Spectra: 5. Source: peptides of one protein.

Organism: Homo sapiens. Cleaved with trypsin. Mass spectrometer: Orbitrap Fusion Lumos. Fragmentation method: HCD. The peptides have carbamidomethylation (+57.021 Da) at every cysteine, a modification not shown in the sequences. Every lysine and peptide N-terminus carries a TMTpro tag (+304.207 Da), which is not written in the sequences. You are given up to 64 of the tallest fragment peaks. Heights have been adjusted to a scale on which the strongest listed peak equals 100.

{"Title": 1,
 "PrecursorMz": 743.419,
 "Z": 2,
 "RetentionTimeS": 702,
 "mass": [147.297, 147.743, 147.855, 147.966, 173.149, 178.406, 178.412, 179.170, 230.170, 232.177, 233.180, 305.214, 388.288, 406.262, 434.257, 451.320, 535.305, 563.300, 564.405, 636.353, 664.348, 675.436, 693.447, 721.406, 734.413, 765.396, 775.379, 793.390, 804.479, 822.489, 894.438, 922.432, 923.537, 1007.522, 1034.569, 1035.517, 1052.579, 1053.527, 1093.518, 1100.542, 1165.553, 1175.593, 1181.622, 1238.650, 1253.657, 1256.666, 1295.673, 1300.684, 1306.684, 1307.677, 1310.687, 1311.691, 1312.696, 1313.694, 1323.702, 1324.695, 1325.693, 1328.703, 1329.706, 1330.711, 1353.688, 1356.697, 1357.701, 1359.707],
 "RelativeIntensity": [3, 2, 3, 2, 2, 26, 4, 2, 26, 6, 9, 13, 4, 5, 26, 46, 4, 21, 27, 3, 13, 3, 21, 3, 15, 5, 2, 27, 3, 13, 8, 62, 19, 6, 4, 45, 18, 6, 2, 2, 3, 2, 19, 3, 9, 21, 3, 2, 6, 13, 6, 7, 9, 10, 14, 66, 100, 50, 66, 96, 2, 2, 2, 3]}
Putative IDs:
- EETEELK [very strong, 99%]
Annotation: 305.214 intact tag; 406.262 a1+; 434.257 b1+; 451.320 y1+; 535.305 a2+; 563.300 b2+; 564.405 y2+; 636.353 a3+; 664.348 b3+; 675.436 y3-H2O+; 693.447 y3+; 734.413 precursor-H2O++; 765.396 a4+; 775.379 b4-H2O+; 793.390 b4+; 804.479 y4-H2O+; 822.489 y4+; 894.438 a5+; 922.432 b5+; 923.537 y5+; 1007.522 a6+; 1034.569 y6-H2O+; 1035.517 b6+; 1052.579 y6+

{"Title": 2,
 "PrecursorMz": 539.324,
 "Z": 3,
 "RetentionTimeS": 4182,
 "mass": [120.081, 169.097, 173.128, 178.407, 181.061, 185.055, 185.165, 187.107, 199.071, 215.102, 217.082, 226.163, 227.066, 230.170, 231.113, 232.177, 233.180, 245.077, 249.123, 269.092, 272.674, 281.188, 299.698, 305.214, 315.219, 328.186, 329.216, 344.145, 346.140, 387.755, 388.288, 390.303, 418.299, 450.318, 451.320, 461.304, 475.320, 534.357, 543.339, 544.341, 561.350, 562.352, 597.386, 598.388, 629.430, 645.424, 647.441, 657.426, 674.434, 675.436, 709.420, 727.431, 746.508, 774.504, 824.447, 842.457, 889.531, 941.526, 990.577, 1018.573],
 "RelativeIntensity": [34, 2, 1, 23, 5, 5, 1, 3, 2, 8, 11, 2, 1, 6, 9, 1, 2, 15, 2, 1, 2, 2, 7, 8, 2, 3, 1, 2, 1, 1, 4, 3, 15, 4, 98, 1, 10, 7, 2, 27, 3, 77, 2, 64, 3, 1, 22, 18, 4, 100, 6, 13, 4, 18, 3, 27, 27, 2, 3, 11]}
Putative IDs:
- LGSLVDEFK [very strong, 99%]
Annotation: 120.081 immonium F; 187.107 VD-CO internal; 215.102 VD internal; 217.082 DE-CO internal; 226.163 y1++; 227.066 DE-H2O internal; 245.077 DE internal; 299.698 y2++; 305.214 intact tag; 328.186 LVD internal; 344.145 VDE internal; 390.303 a1+; 418.299 b1+; 451.320 y1+; 475.320 b2+; 534.357 a3+; 544.341 b3-H2O+; 562.352 b3+; 598.388 y2+; 647.441 a4+; 657.426 b4-H2O+; 675.436 b4+; 709.420 y3-H2O+; 727.431 y3+; 746.508 a5+; 774.504 b5+; 824.447 y4-H2O+; 842.457 y4+; 889.531 b6+; 941.526 y5+; 990.577 a7+; 1018.573 b7+

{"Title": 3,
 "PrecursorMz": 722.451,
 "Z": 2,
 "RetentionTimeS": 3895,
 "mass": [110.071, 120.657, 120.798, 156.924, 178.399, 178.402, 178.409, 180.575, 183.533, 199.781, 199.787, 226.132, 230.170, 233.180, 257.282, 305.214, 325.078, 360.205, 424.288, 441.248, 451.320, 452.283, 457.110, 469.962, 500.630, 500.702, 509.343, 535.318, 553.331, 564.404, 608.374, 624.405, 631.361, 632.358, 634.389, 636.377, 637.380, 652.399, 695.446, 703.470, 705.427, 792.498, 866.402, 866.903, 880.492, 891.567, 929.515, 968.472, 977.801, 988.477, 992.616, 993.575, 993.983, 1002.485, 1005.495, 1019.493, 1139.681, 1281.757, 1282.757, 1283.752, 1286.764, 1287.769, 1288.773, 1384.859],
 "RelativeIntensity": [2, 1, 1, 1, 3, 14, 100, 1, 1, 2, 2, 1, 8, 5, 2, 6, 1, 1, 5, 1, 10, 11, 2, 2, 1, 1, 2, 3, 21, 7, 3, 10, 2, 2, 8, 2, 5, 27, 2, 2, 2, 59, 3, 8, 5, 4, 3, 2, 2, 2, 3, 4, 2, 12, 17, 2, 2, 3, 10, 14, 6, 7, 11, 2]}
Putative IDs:
- FTVPMLK [very strong, 99%]
Annotation: 305.214 intact tag; 424.288 a1+; 451.320 y1+; 452.283 b1+; 535.318 b2-H2O+; 553.331 b2+; 564.404 y2+; 624.405 a3+; 634.389 b3-H2O+; 652.399 b3+; 695.446 y3+; 792.498 y4+; 880.492 b5+; 891.567 y5+; 992.616 y6+; 993.575 b6+

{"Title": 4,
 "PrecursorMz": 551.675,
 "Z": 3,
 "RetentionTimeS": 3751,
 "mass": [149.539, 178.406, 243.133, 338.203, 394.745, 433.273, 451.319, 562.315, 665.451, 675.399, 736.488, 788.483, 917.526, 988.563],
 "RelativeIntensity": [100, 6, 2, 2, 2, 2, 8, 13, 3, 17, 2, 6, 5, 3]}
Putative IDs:
- QELLEALTK [very strong, 99%]
Annotation: 433.273 b1+; 451.319 y1+; 562.315 b2+; 665.451 y3+; 675.399 b3+; 736.488 y4+; 788.483 b4+; 917.526 b5+; 988.563 b6+

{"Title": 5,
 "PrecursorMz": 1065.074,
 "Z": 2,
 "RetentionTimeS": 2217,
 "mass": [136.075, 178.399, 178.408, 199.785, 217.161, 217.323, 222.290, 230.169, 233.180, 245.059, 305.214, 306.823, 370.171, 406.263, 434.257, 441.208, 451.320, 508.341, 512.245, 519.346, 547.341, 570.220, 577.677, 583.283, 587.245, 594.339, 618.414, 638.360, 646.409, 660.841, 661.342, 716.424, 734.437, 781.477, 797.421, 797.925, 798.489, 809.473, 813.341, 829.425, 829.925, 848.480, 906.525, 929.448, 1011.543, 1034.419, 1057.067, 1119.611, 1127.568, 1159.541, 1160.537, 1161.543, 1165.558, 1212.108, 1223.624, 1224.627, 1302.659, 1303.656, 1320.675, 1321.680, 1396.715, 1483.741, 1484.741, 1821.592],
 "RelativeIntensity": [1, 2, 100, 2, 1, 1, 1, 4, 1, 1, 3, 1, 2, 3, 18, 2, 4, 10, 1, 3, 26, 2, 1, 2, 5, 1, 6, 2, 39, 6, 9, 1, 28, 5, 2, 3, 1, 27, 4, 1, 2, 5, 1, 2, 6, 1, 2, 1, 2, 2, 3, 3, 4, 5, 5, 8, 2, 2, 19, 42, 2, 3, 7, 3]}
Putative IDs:
- ELVYPPDYNPEGK [very strong, 99%]
Annotation: 136.075 immonium Y; 305.214 intact tag; 406.263 a1+; 434.257 b1+; 451.320 y1+; 508.341 y2+; 519.346 a2+; 547.341 b2+; 587.245 PPDYN internal; 618.414 a3+; 646.409 b3+; 660.841 y9++; 661.342 y9++ 13C; 716.424 y4-H2O+; 734.437 y4+; 781.477 a4+; 809.473 b4+; 848.480 y5+; 906.525 b5+; 1011.543 y6+; 1223.624 y8+; 1302.659 y9-H2O+; 1303.656 y9-NH3+; 1320.675 y9+; 1483.741 y10+

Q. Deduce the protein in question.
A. X-ray repair cross-complementing protein 6 (XRCC6, P12956).

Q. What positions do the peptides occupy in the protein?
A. EETEELK (332-338), LGSLVDEFK (518-526), ELVYPPDYNPEGK (527-539), FTVPMLK (576-582), QELLEALTK (597-605).

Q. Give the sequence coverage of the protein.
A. Of 609 residues, they cover 45 (7%).